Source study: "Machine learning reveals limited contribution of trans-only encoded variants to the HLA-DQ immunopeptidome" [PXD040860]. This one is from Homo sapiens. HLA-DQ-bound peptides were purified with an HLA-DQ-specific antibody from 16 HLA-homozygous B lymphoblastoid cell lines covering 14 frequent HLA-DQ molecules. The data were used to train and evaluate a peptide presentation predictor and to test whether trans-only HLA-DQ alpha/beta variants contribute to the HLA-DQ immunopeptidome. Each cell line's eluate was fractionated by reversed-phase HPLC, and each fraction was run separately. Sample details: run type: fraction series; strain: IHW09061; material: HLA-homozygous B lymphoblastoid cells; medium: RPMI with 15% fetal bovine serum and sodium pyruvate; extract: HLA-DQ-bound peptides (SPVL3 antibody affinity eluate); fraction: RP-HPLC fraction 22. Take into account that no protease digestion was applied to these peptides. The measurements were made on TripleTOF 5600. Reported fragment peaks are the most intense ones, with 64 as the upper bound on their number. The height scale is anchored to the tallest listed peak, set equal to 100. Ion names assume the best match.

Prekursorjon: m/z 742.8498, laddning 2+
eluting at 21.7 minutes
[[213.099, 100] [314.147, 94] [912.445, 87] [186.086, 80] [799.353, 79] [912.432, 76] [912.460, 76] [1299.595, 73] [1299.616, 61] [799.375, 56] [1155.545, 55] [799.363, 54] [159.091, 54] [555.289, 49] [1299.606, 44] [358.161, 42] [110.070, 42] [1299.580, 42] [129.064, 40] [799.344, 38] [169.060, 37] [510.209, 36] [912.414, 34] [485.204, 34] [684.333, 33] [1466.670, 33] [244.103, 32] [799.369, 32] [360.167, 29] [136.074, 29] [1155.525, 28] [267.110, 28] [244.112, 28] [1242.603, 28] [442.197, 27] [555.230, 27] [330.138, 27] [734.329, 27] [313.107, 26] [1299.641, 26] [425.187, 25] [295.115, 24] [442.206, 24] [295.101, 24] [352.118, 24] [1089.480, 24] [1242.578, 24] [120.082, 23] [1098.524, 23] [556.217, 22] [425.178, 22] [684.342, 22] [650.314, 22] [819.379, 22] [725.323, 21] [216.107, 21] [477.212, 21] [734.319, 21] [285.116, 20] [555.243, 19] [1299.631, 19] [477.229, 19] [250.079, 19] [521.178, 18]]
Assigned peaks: y2 +HG (213.099), y3 +T (314.147), y4 +Q (442.206), y5 +L (555.289), y6 +E (684.333), y7 +D (799.363), y8 +L (912.445), y9 +W (1098.524), y10 +G (1155.545), y11 +S (1242.578), y12 +G (1299.595), b2 +GQ (186.086), b4 +GS (330.138), y4-17 (425.178), b2-17 (169.060), b6-18 (555.230), b6-17 (556.217), precursor-17(2+) (734.329), internal-GW (244.112), internal-LDE (358.161), Imm-H (110.070), Imm-W (159.091)
Suggested sequence: GQGSGWLDELQTHG - confident
Modifications: none; Calculated mass: 1483.6692 Da; Error: +10.7 ppm; Intensity explained: 43%; Backbone bonds with an ion: 11 of 13; From protein: T-cell surface glycoprotein CD1c (CD1C, P29017); Residues whose order the peaks leave open: G1-Q2, H13-G14